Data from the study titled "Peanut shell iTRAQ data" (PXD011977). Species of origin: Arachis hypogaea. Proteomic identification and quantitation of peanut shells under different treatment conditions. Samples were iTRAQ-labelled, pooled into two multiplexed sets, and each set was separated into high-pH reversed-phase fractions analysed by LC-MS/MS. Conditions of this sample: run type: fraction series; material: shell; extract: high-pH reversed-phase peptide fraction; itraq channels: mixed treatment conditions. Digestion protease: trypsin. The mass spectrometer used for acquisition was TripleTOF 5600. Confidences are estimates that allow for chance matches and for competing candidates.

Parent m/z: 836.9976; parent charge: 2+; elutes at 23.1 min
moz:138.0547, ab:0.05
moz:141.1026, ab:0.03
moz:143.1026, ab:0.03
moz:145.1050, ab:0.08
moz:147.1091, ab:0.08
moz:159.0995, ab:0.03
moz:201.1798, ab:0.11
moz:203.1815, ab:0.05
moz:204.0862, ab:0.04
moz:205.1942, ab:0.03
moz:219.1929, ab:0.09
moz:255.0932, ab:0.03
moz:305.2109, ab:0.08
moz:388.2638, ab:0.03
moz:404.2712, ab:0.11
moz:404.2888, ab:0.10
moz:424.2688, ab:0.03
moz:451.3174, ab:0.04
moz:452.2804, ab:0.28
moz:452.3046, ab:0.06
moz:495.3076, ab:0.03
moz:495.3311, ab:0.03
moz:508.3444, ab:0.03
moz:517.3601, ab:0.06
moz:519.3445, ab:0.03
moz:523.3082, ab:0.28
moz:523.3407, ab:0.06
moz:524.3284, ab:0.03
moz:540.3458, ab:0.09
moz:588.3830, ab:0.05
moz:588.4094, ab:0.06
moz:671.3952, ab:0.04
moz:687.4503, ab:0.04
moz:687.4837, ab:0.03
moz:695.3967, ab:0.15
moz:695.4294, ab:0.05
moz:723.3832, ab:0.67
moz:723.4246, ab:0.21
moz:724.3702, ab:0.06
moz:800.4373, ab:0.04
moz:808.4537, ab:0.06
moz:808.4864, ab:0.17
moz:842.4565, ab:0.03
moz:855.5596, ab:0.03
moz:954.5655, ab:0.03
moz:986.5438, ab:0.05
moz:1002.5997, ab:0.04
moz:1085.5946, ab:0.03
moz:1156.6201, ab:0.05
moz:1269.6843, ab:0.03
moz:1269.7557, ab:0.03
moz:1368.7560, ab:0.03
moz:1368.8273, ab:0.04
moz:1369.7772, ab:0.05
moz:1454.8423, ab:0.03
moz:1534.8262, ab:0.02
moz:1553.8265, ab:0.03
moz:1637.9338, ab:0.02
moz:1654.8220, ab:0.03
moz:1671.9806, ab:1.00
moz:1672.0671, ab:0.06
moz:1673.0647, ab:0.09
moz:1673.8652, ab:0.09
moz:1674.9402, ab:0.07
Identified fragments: y1 +K(+304.21) (451.3174) | y2 +G (508.3444) | y3 +Y (671.3952) | y4 +E (800.4373) | y6 +SV (986.5438) | y7 +V (1085.5946) | y9 +LA (1269.7557) | b1 +(+304.21)-V (404.2888) | b2 +L (517.3601) | b3 +A (588.4094) | b4 +V (687.4837) | b7 +SVE (1002.5997) | b6-H2O (855.5596) | cleaved tag (305.2109)
Best match: (+304.21)-VLAVSVEYGK(+304.21) (fairly high, 90%)
Precursor mass error: -12.8 ppm
Backbone bonds with an ion: 8 of 9
Protein: Alpha/beta hydrolase fold-3 domain-containing protein (Ahy_B10g103163, A0A444X3C5)
Position in protein: 108-117
Species: Arachis hypogaea
Stretches of unproven order: S5-V6